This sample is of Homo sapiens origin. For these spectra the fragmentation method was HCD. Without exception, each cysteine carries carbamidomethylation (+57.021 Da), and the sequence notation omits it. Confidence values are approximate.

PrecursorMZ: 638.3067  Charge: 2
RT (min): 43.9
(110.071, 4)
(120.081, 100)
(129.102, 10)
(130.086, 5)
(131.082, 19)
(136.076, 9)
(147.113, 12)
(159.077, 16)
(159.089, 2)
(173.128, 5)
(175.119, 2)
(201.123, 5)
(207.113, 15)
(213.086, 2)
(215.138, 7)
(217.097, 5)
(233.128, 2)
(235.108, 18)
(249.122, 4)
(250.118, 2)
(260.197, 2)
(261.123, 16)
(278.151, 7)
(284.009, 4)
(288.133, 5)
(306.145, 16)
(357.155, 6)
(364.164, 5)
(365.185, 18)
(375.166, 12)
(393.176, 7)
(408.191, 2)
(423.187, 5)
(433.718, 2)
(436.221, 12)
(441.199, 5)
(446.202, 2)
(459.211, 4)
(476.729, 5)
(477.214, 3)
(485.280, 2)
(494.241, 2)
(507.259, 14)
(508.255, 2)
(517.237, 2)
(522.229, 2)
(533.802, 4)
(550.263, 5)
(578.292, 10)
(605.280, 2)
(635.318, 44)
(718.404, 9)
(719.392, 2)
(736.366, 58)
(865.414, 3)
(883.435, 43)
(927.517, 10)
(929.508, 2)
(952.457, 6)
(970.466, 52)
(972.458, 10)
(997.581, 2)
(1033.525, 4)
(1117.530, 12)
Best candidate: SAFSFTGAAASMK - 99%
Formula: C56H86N14O18S
Monoisotopic mass: 1274.5965 Da
Mass error: +1.8 ppm
Explained intensity: 80%
Backbone bonds with an ion: 11 of 12
Species: Homo sapiens
Assignments: 120.081: F immonium | 129.102: y1-H2O | 130.086: y1-NH3 | 131.082: a2 | 147.113: y1 | 159.077: b2 | 207.113: internal FS-CO | 217.097: internal FS-H2O | 235.108: internal FS | 249.122: internal FT | 261.123: y2-NH3 | 278.151: y2 | 288.133: b3-H2O | 306.145: b3 | 365.185: y3 | 375.166: b4-H2O | 393.176: b4 | 436.221: y4 | 476.729: y10-H2O++ | 507.259: y5 | 522.229: b5-H2O | 550.263: y11-H2O++ | 578.292: y6 | 635.318: y7 | 736.366: y8 | 883.435: y9 | 952.457: y10-H2O | 970.466: y10 | 1117.530: y11